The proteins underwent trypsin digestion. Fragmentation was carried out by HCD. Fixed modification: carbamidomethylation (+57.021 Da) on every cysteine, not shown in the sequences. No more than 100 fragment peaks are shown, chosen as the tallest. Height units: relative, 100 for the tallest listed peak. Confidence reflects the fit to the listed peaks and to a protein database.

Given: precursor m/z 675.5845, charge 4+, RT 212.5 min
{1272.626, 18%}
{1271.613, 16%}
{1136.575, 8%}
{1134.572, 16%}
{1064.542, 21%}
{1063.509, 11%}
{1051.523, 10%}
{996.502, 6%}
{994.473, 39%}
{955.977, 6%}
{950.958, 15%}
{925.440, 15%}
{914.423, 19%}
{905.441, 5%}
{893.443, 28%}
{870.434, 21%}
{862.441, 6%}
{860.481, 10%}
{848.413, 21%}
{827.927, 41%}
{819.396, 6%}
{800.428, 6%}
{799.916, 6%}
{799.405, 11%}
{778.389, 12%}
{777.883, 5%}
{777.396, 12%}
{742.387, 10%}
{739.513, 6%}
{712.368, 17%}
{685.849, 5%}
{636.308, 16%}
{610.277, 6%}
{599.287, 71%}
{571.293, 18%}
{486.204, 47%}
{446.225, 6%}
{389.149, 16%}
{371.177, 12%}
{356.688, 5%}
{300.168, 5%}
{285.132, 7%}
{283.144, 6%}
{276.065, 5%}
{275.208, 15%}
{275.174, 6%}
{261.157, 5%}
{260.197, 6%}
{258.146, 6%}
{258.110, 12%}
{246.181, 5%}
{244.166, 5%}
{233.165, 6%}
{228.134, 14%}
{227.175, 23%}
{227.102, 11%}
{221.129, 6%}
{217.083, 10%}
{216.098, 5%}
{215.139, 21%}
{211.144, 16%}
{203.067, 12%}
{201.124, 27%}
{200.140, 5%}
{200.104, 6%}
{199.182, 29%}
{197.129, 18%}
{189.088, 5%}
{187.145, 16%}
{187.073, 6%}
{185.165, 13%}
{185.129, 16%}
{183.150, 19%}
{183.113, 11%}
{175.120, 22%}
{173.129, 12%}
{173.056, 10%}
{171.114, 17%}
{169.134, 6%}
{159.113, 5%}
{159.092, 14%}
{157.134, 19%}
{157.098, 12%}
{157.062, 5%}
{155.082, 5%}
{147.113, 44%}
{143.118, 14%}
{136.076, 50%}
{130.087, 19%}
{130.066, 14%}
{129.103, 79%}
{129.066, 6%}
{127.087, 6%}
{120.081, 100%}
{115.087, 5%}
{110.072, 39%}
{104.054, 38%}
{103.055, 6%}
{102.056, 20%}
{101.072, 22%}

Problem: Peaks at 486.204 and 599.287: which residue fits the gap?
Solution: With a residue mass of 113.084, leucine or isoleucine (L/I) matches the gap of 113.083.

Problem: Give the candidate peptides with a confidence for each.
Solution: PICDLISDMGNLVHATNSEEDIKK
Certainty: confident

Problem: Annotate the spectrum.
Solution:
147.113 y1
275.208 y2
1063.509 y9
1134.572 y10
1271.613 y11
636.308 y11++
685.849 y12++
742.387 y13++
827.927 y15++
893.443 y16++
950.958 y17++
994.473 y18++
211.144 b2
371.177 b3
486.204 b4
599.287 b5
712.368 b6
799.405 b7
914.423 b8
129.103 y1-H2O
130.087 y1-NH3
819.396 y15-NH3++
183.150 a2
571.293 a5
389.149 ICD internal
102.056 imm(E)
104.054 imm(M)
110.072 imm(H)
1272.626 y11 M+1

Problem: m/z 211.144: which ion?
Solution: The peak at m/z 211.144 is assigned to b2, which represents the first 2 residues (PI), charge 1+.

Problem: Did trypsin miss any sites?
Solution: No cut occurred after K23, so the count is 1.